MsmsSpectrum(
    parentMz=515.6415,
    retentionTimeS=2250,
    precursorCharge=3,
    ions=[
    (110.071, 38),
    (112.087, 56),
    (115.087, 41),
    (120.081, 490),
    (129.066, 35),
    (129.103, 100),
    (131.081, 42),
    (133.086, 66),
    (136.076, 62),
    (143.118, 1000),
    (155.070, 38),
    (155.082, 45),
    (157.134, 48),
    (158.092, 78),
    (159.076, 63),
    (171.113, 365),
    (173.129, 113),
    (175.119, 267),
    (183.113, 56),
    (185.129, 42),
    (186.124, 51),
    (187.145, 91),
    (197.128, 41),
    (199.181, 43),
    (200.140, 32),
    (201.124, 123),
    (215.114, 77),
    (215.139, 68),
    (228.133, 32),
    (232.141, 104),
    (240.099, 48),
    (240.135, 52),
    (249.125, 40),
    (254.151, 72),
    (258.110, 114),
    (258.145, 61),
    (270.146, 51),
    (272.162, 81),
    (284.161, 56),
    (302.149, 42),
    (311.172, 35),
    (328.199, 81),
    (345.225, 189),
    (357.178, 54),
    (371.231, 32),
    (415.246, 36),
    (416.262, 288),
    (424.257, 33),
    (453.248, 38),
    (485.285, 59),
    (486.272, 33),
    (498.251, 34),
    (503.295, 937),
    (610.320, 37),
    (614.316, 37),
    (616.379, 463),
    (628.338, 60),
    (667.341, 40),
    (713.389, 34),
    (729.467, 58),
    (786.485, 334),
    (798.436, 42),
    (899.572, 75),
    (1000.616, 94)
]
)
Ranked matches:
1. GLSSTVTLGIISALGR (99%)
Modifications: none | Precursor mass error: +6.0 ppm | Share of listed intensity explained: 76% | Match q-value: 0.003 | Protein: Putative periplasmic serine endoprotease DegP-like (htrA, A0A0K2GGK4) | Termini: one end was not made by the enzyme
Peak labels:
ion	m/z
y1	175.119
y2	232.141
y3	345.225
y4	416.262
y5	503.295
y6	616.379
y7	729.467
y8	786.485
y9	899.572
y10	1000.616
b2	171.113
b3	258.145
y1-NH3	158.092
y2-NH3	215.114
y3-NH3	328.199
y5-H2O	485.285
y5-NH3	486.272
b3-H2O	240.135
b7-H2O	628.338
b9-H2O	798.436
a2	143.118
int(SA-CO)	131.081
int(AL-CO)	157.134
int(SA)	159.076
int(LS-CO)	173.129
int(LS-H2O)	183.113
int(AL)	185.129
int(TL-CO)	187.145
int(TL-H2O)	197.128
int(LS)	201.124
int(TL)	215.139
int(TLG-H2O)	254.151
int(TLG)	272.162
int(VTLG)	371.231
imm. R-NH3	112.087

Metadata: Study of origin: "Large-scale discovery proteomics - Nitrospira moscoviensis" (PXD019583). The origin of the sample is Nitrospira moscoviensis. Peptides were produced with trypsin as the protease. Measurements were performed with Q Exactive as the instrument.